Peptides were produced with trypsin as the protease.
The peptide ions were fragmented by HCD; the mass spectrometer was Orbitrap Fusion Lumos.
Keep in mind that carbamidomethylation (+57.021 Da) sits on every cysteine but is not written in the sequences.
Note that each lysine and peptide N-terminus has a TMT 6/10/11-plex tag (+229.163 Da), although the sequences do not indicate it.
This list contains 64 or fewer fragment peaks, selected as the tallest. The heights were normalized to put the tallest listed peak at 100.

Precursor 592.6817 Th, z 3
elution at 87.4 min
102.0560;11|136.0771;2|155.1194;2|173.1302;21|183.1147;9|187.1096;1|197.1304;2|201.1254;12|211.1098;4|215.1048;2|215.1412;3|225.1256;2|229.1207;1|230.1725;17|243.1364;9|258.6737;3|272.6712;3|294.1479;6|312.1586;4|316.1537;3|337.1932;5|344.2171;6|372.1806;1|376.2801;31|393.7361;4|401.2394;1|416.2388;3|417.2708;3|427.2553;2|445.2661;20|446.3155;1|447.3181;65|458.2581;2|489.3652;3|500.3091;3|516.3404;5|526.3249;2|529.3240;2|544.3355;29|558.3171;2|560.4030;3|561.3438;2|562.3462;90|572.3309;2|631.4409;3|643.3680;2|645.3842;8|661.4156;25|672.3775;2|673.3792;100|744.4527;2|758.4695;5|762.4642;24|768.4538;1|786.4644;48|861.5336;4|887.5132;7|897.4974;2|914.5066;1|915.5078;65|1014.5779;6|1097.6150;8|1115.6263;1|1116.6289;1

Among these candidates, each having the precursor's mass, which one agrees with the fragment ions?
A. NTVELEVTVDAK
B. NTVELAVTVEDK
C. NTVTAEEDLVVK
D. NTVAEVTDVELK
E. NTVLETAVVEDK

NTVELEVTVDAK, choice A. Matches among the b and y ions: 14 for A, 6 for B, 5 for C, 5 for D and 6 for E.

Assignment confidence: very high
What each peak is: 102.0560 [imm(E)] | 173.1302 [internal-TV-CO] | 183.1147 [internal-TV-H2O] | 187.1096 [internal-VD-CO] | 201.1254 [internal-TV] | 211.1098 [internal-VE-H2O] | 215.1048 [internal-VD] | 215.1412 [internal-EL-CO] | 225.1256 [internal-EL-H2O] | 229.1207 [internal-VE] | 230.1725 [cleaved tag] | 243.1364 [internal-EL] | 272.6712 [y3-H2O++] | 316.1537 [internal-TVD] | 344.2171 [b1] | 372.1806 [internal-ELE] | 376.2801 [y1] | 417.2708 [a2] | 427.2553 [b2-H2O] | 445.2661 [b2] | 447.3181 [y2] | 516.3404 [a3] | 526.3249 [b3-H2O] | 544.3355 [b3] | 562.3462 [y3] | 645.3842 [a4] | 661.4156 [y4] | 673.3792 [b4] | 744.4527 [y5-H2O] | 758.4695 [a5] | 762.4642 [y5] | 768.4538 [b5-H2O] | 786.4644 [b5] | 861.5336 [y6] | 887.5132 [a6] | 897.4974 [b6-H2O] | 915.5078 [b6] | 1014.5779 [b7] | 1097.6150 [b8-H2O] | 1115.6263 [b8] | 1116.6289 [b8 isotope]